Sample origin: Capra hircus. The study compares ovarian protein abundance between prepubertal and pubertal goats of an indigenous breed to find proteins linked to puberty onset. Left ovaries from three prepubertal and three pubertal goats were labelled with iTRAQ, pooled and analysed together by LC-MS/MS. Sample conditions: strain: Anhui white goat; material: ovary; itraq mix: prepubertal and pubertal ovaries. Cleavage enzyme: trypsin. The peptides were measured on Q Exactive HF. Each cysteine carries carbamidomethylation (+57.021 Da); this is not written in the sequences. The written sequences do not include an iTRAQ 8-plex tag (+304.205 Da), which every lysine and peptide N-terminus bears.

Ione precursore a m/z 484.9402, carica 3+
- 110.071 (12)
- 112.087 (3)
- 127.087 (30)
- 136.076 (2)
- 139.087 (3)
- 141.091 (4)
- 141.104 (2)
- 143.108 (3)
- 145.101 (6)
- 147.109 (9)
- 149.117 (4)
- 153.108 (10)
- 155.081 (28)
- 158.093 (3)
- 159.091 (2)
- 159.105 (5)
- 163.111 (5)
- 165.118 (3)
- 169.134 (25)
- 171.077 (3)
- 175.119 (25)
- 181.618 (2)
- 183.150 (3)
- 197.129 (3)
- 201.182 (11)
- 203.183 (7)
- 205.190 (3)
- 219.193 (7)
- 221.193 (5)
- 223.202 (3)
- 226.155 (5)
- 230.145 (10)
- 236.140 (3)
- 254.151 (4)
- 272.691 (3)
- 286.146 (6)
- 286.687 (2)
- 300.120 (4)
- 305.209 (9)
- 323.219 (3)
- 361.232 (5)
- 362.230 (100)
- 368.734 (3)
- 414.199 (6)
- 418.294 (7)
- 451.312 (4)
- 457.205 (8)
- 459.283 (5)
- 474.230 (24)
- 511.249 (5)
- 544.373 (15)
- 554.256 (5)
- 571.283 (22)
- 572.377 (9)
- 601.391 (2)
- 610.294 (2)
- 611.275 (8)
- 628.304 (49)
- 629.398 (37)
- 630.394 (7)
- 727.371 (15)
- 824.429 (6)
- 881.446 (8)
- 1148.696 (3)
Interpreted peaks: 175.119 y(1), 474.230 y(4), 571.283 y(5), 286.146 y(5)^2, 628.304 y(6), 727.371 y(7), 824.429 y(8), 881.446 y(9), 362.230 b(1), 459.283 b(2), 572.377 b(3), 629.398 b(4), 158.093 y(1)-17, 457.205 y(4)-17, 554.256 y(5)-17, 610.294 y(6)-18, 611.275 y(6)-17, 544.373 a(3), 127.087 internal-GP-28, 155.081 internal-GP, 169.134 internal-PV-28, 171.077 internal-P[Oxidation]G, 197.129 internal-PV, 254.151 internal-GPV, 300.120 internal-P[Oxidation]GE, 112.087 imm(R-17)
Candidate: GPIGPVGPP[Oxidation]GER [likely, 70%]
Neutral mass: 1451.799 Da